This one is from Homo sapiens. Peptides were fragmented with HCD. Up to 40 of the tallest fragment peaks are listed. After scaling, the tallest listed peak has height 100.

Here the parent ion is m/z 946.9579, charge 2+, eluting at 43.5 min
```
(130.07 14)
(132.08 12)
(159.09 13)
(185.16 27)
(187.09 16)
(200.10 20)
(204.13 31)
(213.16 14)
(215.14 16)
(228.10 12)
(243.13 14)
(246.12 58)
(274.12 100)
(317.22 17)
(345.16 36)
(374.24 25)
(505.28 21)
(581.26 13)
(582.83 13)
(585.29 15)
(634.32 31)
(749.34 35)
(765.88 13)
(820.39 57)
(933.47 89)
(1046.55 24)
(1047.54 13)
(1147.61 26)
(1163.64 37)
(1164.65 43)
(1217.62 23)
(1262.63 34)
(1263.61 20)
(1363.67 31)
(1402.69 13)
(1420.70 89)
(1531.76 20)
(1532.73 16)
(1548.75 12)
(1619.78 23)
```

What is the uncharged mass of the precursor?
1891.901 Da, obtained as 2 × (m/z − 1.00728).

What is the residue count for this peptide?
A total of 18 residues.

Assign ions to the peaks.
204.13  y2+ +GK
317.22  y3+ +L
374.24  y4+ +G
505.28  y5+ +M
634.32  y6+ +E
749.34  y7+ +D
820.39  y8+ +A
933.47  y9+ +L
1046.55  y10+ +I
1147.61  y11+ +T
1262.63  y12+ +D
1363.67  y13+ +T
1420.70  y14+ +G
1548.75  y15+ +Q
1619.78  y16+ +A
274.12  b2+ +SW
345.16  b3+ +A
1402.69  y14-H2O+
765.88  y15-H2O++
246.12  a2+
200.10  internal-AQ
215.14  internal-TI
159.09  imm. W

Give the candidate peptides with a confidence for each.
SWAQGTDTILADEMGLGK - 99%

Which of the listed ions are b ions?
b2 and b3.

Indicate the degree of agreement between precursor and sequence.
Calc. m/z 946.9566, error +1.4 ppm.

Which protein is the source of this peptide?
Chromodomain-helicase-DNA-binding protein 5 (CHD5, Q8TDI0), residues 714 to 731 (shared; other genes: 2).

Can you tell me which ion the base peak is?
m/z 274.12 is due to b2+, that is, the first 2 residues (SW), charge 1+.